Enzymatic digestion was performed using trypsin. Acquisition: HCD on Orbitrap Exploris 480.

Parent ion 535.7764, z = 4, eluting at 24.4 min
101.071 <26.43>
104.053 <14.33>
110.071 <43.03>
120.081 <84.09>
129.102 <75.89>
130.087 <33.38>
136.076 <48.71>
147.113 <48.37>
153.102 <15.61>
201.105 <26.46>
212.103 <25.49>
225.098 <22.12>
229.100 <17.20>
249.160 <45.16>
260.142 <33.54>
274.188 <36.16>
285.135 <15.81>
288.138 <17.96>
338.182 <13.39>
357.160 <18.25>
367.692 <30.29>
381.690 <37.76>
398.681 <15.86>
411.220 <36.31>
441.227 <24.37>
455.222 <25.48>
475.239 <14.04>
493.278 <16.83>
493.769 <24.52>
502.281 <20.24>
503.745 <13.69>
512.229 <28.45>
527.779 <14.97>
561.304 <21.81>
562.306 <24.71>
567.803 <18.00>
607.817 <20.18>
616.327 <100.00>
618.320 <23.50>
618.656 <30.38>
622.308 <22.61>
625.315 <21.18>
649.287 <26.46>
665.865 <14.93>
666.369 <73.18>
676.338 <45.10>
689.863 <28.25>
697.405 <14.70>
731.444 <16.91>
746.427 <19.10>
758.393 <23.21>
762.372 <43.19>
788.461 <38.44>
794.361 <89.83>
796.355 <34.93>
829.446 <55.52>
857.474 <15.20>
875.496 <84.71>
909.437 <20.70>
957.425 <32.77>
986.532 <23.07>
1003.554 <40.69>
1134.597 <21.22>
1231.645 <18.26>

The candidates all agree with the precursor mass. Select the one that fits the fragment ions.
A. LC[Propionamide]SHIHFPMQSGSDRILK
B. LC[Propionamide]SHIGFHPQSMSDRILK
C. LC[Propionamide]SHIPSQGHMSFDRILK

Best fit: A
In terms of matched b and y ions, the counts are 23 for A, 8 for B and 7 for C.

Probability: 0.90
Fragment ions:
- Q immonium, 101.07
- M immonium, 104.05
- H immonium, 110.07
- F immonium, 120.08
- y_1-H2O, 129.10
- y_1-NH3, 130.09
- y_1, 147.11
- int. PM-CO, 201.11
- int. SH, 225.10
- int. PM, 229.10
- a_2, 260.14
- int. HF, 285.14
- b_2, 288.14
- int. SHI, 338.18
- b_3-H2O, 357.16
- b_6++, 381.69
- y_11+++, 411.22
- b_7++, 455.22
- int. SHIH, 475.24
- y_9-H2O++, 493.28
- y_9-NH3++, 493.77
- y_9++, 502.28
- b_8++, 503.75
- b_4, 512.23
- y_10++, 567.80
- y_11-NH3++, 607.82
- y_11++, 616.33
- y_16+++, 618.32
- y_16+++ iso1, 618.66
- b_5, 625.32
- y_17+++, 676.34
- y_12++, 689.86
- y_6, 731.44
- y_13++, 758.39
- b_6, 762.37
- y_7, 788.46
- y_8, 875.50
- b_7, 909.44
- y_9-NH3, 986.53
- y_9, 1003.55
- y_10, 1134.60
- y_11, 1231.65